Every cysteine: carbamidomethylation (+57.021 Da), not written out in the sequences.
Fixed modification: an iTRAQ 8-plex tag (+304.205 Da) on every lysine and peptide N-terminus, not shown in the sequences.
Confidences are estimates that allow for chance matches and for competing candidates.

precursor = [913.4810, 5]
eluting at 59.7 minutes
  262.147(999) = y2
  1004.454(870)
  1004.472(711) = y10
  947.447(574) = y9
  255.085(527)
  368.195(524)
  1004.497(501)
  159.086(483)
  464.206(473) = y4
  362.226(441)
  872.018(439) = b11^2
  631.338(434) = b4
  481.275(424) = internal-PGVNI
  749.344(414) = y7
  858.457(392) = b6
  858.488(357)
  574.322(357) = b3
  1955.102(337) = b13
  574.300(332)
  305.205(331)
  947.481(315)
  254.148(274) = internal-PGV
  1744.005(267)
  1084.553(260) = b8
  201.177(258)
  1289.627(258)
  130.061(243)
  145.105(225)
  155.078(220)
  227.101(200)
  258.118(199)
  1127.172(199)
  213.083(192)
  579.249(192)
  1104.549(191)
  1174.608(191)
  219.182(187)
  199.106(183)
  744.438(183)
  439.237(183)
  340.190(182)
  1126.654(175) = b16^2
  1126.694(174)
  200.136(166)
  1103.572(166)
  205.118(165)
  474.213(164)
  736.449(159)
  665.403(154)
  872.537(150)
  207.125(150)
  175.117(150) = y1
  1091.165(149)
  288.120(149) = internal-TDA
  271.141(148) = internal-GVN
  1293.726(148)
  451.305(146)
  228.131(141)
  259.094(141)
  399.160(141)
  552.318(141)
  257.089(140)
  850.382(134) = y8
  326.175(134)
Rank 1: GPN(+0.98)GLNPEILKPDLIAPGVNILAAWTDAVGPTGLDSDSR
Assignment confidence: strong, 90%
Lower-ranked matches: none
PTMs: deamidation on N3 | Chemical formula: C189[13C]14H328N52[15N]2O64 | Calculated mass: 4562.4482 Da | Error: -17.4 ppm | Matched intensity: 38% | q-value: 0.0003 | Precursor neutral mass: 4562.369 Da | Order taken from the database: G1-N3, L5-N6, P7-E8, I9-K11, P12-D13, L14-A16, P17-V29, G33-D35, S36-D37

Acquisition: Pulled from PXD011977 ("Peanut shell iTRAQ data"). Taxon: Arachis hypogaea. Sample conditions: run type: fraction series; material: shell; extract: high-pH reversed-phase peptide fraction; itraq channels: mixed treatment conditions. Proteins were subjected to digestion with trypsin. Mass spectrometer: TripleTOF 5600.